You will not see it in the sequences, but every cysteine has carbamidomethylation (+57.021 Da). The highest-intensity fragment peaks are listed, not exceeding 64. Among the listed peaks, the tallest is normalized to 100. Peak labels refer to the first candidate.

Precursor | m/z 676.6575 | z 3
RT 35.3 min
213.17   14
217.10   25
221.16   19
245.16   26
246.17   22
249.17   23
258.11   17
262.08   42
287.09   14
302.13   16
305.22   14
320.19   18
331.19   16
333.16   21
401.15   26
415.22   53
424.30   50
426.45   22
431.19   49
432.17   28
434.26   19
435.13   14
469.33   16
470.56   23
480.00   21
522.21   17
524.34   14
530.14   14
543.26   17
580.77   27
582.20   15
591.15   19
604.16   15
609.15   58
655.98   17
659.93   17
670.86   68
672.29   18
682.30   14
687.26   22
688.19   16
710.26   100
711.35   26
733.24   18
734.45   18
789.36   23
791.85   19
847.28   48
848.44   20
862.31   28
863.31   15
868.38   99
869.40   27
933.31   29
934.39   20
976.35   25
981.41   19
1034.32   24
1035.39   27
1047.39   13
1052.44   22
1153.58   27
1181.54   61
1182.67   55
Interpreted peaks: 258.11 is b2+, 262.08 is y4++, 287.09 is y2-NH3+, 305.22 is y5++, 424.30 is y7++, 435.13 is y3+, 522.21 is y4+, 524.34 is y9++, 543.26 is b4+, 580.77 is y10++, 582.20 is b10-H2O++, 609.15 is y5+, 659.93 is b11++, 670.86 is p-H2O+++, 687.26 is y12++, 710.26 is y6+, 711.35 is y6+ iso1, 847.28 is y7+, 848.44 is y7+ iso1, 868.38 is b7+, 869.40 is b7+ iso1, 976.35 is y8+, 981.41 is b8+, 1047.39 is y9+, 1052.44 is b9+, 1181.54 is b10+, 1182.67 is b10+ iso1
Peptide call: WAERLPDIAEHTSSMER
Estimated confidence: 0.99
Modifications: none
Formula: C86H134N26O29S
Theoretical neutral mass: 2026.9531 Da
Precursor mass error: -1.2 ppm
Intensity explained: 53%
Backbone bonds with an ion: 11 of 16
Species: Bacillus subtilis
Neutral mass: 2026.951 Da
Residues the ladder does not order: W1-A2, E3-R4, P6-D7, M15-R17

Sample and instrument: The specimen is from Bacillus subtilis subsp. subtilis NCIB 3610 = ATCC 6051 = DSM 10. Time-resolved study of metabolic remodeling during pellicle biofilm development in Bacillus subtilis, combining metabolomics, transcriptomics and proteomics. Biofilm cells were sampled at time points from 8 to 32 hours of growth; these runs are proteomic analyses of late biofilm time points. The proteins had been digested by trypsin. Fragmentation = HCD. Fragment tolerance: 0.5 m/z.